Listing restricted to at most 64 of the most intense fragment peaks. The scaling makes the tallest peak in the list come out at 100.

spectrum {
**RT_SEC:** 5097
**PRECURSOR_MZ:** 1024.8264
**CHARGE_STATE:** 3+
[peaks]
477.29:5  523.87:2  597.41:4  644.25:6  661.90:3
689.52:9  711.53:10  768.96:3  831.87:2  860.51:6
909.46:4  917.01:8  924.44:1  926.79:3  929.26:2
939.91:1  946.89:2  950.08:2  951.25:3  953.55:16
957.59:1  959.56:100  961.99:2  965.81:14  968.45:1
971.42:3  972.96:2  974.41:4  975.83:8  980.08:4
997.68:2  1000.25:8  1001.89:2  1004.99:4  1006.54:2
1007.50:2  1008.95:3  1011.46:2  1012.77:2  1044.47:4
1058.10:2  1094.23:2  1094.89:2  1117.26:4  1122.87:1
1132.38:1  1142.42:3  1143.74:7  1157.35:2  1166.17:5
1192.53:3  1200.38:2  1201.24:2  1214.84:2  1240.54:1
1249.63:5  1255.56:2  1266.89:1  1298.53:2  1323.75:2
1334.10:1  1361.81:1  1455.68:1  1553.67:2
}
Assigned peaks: 477.29 y2 +TK(+229.16); 689.52 y4 +PD; 523.87 y5(2+) +K(+229.16); 597.41 y6(2+) +F; 661.90 y7(2+) +E; 711.53 y8(2+) +V; 965.81 y13(2+); 644.25 b4; 1142.42 b8; 1255.56 b9 +I; 917.01 y13-H3PO4(2+); 1166.17 y17-H3PO4(2+); 1044.47 b8-H3PO4; 1553.67 b13-H3PO4; 1004.99 b16-H2O(2+); 1143.74 b17-H3PO4(2+); 1249.63 b19-H3PO4(2+)
Match: (+229.16)-VISDSES(+79.97)DIGGS(+79.97)DVEFK(+229.16)PDTK(+229.16)
Conf.: 0.70
Lower-ranked matches: (+229.16)-VISDS(+79.97)ESDIGGS(+79.97)DVEFK(+229.16)PDTK(+229.16) (prob. 0.25)
Measured neutral mass: 3071.457 Da

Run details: Species of origin: Homo sapiens. Recorded for this sample: strain: HEK293T; material: cells; extract: phosphopeptide enrichment (Fe-NTA); fraction: 4. The protein sample was treated with trypsin for digestion. Note that the data were acquired on Orbitrap Fusion Lumos with CID fragmentation. Expect fragment mass errors of up to 0.5 m/z.